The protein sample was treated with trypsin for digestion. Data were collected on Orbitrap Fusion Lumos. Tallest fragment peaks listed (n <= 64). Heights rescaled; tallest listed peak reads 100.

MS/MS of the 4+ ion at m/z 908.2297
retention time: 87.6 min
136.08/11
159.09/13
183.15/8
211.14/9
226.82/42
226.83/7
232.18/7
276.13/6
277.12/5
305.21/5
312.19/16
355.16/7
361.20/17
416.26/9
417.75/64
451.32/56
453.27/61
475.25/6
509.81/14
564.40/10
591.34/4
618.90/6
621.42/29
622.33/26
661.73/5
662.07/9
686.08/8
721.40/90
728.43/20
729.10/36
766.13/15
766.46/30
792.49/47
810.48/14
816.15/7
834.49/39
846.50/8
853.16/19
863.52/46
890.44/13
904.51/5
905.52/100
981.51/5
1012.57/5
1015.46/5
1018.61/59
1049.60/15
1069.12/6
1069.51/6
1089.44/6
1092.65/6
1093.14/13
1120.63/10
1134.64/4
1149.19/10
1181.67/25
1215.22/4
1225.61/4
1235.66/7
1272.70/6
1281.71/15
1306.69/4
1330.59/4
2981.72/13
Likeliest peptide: [+304.2071]-TSEVIAIYPITPSSTMAEQADAWAGNGLK[+304.2071]
Posterior probability: 99%
Competing matches: -
Modifications: a TMTpro tag on the N-terminus and a TMTpro tag on K29; Molecular formula: C149[13C]14H259N35[15N]4O51S; Calculated monoisotopic mass: 3628.8944 Da; Precursor mass error: -1.3 ppm; Share of listed intensity explained: 54%; Order taken from the database: T1-E3, P9-Q19, G25-N26
Annotated peaks:
136.08/11 = imm Y
159.09/13 = imm W
183.15/8 = internal PI-CO
211.14/9 = internal PI
226.82/42 = n/a
226.83/7 = n/a
232.18/7 = n/a
276.13/6 = n/a
277.12/5 = n/a
305.21/5 = tag ion
312.19/16 = internal PIT
355.16/7 = n/a
361.20/17 = n/a
416.26/9 = n/a
417.75/64 = n/a
451.32/56 = y1
453.27/61 = n/a
475.25/6 = internal YPIT
509.81/14 = n/a
564.40/10 = y2
591.34/4 = n/a
618.90/6 = n/a
621.42/29 = y3
622.33/26 = b3
661.73/5 = n/a
662.07/9 = n/a
686.08/8 = n/a
721.40/90 = b4
728.43/20 = n/a
729.10/36 = n/a
766.13/15 = n/a
766.46/30 = n/a
792.49/47 = y5
810.48/14 = n/a
816.15/7 = n/a
834.49/39 = b5
846.50/8 = y6-NH3
853.16/19 = n/a
863.52/46 = y6
890.44/13 = n/a
904.51/5 = n/a
905.52/100 = b6
981.51/5 = n/a
1012.57/5 = n/a
1015.46/5 = n/a
1018.61/59 = b7
1049.60/15 = y7
1069.12/6 = n/a
1069.51/6 = n/a
1089.44/6 = n/a
1092.65/6 = n/a
1093.14/13 = n/a
1120.63/10 = y8
1134.64/4 = n/a
1149.19/10 = n/a
1181.67/25 = b8
1215.22/4 = n/a
1225.61/4 = n/a
1235.66/7 = y9
1272.70/6 = n/a
1281.71/15 = n/a
1306.69/4 = y10
1330.59/4 = n/a
2981.72/13 = n/a